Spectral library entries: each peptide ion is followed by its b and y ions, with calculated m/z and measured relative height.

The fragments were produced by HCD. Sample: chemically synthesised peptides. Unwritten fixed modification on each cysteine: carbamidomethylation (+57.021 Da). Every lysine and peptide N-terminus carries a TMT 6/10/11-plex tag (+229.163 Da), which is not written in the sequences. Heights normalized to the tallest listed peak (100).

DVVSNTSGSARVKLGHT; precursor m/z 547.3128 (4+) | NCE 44
[120.066, 4] y1, [257.124, 6] y2, [314.146, 2] y3, [345.197, 82] b1, [427.230, 1] y4, [442.282, 1] y6(2+), [444.266, 100] b2, [543.334, 45] b3,
[555.851, 2] y8(2+), [599.367, 3] y9(2+), [627.878, 14] y10(2+), [630.366, 17] b4, [671.394, 15] y11(2+), [721.917, 4] y12(2+), [744.409, 8] b5, [778.939, 1] y13(2+),
[784.488, 2] y5, [883.556, 1] y6

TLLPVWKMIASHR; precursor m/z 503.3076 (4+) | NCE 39
[175.119, 17] y1, [312.178, 2] y2, [331.218, 16] b1, [399.210, 8] y3, [444.302, 63] b2, [470.247, 37] y4, [536.318, 31] y7(2+), [557.386, 100] b3,
[583.331, 14] y5, [629.358, 66] y8(2+), [648.926, 18] b7(2+), [654.439, 2] b4, [678.892, 14] y9(2+), [727.419, 14] y10(2+), [753.507, 11] b5

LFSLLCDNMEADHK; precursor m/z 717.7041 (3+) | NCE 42
[257.171, 40] y2(2+), [314.684, 11] y3(2+), [343.254, 37] b1, [350.203, 9] y4(2+), [376.276, 95] y1, [414.724, 4] y5(2+), [480.245, 3] y6(2+), [490.323, 30] b2,
[513.335, 100] y2, [537.266, 2] y7(2+), [577.355, 77] b3, [628.362, 17] y3, [690.439, 83] b4, [699.399, 21] y4, [803.523, 39] b5, [828.441, 11] y5,
[959.482, 3] y6, [963.553, 4] b6, [1073.525, 1] y7, [1078.580, 15] b7, [1188.552, 1] y8, [1192.623, 6] b8, [1348.582, 1] y9